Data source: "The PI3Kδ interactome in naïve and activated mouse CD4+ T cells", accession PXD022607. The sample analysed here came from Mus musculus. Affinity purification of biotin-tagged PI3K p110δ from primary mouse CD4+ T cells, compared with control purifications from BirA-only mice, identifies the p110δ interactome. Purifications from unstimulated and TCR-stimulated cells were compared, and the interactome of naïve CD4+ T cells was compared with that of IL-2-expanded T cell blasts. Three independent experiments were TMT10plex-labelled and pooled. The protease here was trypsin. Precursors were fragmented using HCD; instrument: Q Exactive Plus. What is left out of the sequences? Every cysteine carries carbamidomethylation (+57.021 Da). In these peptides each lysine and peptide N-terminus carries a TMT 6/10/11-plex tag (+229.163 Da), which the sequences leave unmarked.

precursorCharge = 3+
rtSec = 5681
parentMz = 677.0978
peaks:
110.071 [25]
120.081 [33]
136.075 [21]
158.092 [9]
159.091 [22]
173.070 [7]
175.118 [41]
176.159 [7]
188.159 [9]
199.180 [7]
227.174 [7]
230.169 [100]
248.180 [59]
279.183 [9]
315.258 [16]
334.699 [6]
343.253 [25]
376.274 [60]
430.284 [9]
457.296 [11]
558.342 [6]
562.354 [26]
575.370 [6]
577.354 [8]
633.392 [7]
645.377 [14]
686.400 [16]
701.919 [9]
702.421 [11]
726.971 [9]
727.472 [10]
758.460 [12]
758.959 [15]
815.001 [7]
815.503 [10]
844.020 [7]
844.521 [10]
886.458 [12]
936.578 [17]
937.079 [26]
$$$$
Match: ISFPEKELLLLIR [99%]
Calculated mass: 2028.2753 Da; Precursor error: -1.8 ppm; Share of listed intensity explained: 49%; Backbone bonds with an ion: 8 of 12; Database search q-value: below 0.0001; Precursor neutral mass: 2028.272 Da; Stretches of unproven order: P4-E7
Fragment ions: 175.12 = y(1), 726.97 = y(10)^2, 844.02 = y(12)^2, 343.25 = b(1), 430.28 = b(2), 577.35 = b(3), 645.38 = b(7)^2, 701.92 = b(8)^2, 758.46 = b(9)^2, 815.00 = b(10)^2, 158.09 = y(1)-NH3, 315.26 = a(1), 120.08 = imm. F, 230.17 = intact tag, 702.42 = b(8)^2+i, 727.47 = y(10)^2+i, 758.96 = b(9)^2+i, 815.50 = b(10)^2+i, 844.52 = y(12)^2+i